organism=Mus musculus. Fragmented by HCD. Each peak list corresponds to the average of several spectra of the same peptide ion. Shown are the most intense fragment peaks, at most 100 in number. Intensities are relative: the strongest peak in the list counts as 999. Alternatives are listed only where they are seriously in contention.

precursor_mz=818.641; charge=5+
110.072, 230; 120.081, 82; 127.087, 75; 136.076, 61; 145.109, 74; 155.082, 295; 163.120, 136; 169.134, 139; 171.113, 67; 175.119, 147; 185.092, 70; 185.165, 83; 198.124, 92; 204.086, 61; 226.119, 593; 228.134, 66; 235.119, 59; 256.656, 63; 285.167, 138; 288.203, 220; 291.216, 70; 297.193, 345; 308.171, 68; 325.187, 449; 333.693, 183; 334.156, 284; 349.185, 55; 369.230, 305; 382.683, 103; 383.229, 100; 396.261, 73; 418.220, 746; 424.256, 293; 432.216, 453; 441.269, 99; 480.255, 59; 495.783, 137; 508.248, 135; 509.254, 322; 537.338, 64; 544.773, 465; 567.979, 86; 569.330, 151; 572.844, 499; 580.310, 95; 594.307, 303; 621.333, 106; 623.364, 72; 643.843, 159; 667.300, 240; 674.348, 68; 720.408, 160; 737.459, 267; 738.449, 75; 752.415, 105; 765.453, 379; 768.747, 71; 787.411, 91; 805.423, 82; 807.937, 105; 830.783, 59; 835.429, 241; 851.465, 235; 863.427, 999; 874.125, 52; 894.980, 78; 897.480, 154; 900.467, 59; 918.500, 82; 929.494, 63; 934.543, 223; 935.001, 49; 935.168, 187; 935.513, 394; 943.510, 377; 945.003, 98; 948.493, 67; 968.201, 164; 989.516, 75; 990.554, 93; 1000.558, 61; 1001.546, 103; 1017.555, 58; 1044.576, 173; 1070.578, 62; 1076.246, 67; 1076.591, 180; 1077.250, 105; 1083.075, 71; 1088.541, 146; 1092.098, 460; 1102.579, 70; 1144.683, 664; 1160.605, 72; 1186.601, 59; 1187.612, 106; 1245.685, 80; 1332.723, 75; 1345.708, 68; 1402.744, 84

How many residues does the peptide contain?
38 residues.

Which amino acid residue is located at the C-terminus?
That is arginine (R).

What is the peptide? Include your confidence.
[+144.1021]-RAS[+79.9663]AGPVPGAVVIAEGLHPSLPSPTGNSTPLGTSK[+144.1021]EIR, 99%

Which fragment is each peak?
175.12 is y1; 288.20 is y2; 934.54 is y7; 1144.68 is y9; 572.84 is y9^2+; 623.36 is y10^2+; 752.42 is y13^2+; 851.47 is y15^2+; 567.98 is y15^3+; 894.98 is y16^2+; 943.51 is y17^2+; 1092.10 is y20^2+; 830.78 is y23^3+; 1345.71 is y25^2+; 897.48 is y25^3+; 935.17 is y26^3+; 968.20 is y27^3+; 1076.25 is y31^3+; 667.30 is b5; 334.16 is b5^2+; 382.68 is b6^2+; 863.43 is b7; 432.22 is b7^2+; 509.25 is b9^2+; 1088.54 is b10; 544.77 is b10^2+; 1187.61 is b11; 594.31 is b11^2+; 643.84 is b12^2+; 1102.58 is b21^2+; 935.00 is y17-17^2+; 1083.08 is y20-18^2+; 441.27 is b3-98; 256.66 is b4-98^2+; 569.33 is b5-98; 285.17 is b5-98^2+; 333.69 is b6-98^2+; 765.45 is b7-98; 383.23 is b7-98^2+; 990.55 is b10-98; 495.78 is b10-98^2+; 945.00 is b18-18^2+; 835.43 is a7; 127.09 is GP-28 internal; 155.08 is GP internal; 171.11 is AV internal; 185.09 is PS internal; 226.12 is AGP internal; 228.13 is GAV internal; 235.12 is HP internal; 308.17 is GLH internal; 325.19 is AGPV internal; 424.26 is PGAVV internal; 537.34 is PGAVVI internal; 110.07 is H immonium; 145.11 is whole tag; 935.51 is y26^3+ isotope; 1076.59 is y31^3+ isotope

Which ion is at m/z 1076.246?
The peak at m/z 1076.246 is the ion y31^3+, which here means the last 31 residues (PGAVVIAEGLHPSLPSPTGNSTPLGTSKEIR), charge 3+.

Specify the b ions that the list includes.
b5, b6, b7, b9, b10, b11, b12 and b21.